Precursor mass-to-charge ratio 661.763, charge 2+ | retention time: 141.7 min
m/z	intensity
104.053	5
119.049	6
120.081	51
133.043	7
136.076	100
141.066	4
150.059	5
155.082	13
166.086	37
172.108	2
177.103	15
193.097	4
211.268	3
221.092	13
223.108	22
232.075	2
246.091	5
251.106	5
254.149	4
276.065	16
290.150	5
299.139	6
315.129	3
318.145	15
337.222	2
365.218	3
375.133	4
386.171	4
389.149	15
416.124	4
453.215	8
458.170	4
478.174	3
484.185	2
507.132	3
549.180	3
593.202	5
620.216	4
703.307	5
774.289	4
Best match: C[Carbamidomethyl]DLC[Carbamidomethyl]APGYYGF [almost certain]
Elemental formula: C59H79N13O18S2
Calculated mass: 1321.5107 Da
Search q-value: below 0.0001
From protein: Laminin subunit beta-2 (LAMB2, P55268)
Observed mass: 1321.511 Da
Peptide ends: one end was not made by the enzyme
Marked peaks:
120.081,Imm-F
133.043,a1
136.076,Imm-Y
155.082,internal PG
166.086,y1
193.097,internal GY-CO
221.092,internal GY
223.108,y2
232.075,internal C[Carbamidomethyl]A
276.065,b2
318.145,internal PGY
386.171,y3
389.149,b3
549.180,b4
620.216,b5
703.307,y6
774.289,b7

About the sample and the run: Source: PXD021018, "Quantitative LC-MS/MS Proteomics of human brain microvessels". Sample organism: Homo sapiens. Conditions of this sample: material: brain microvessels; extract: tryptic peptides (FASP). The protease used was trypsin. Setup: Q Exactive HF, HCD.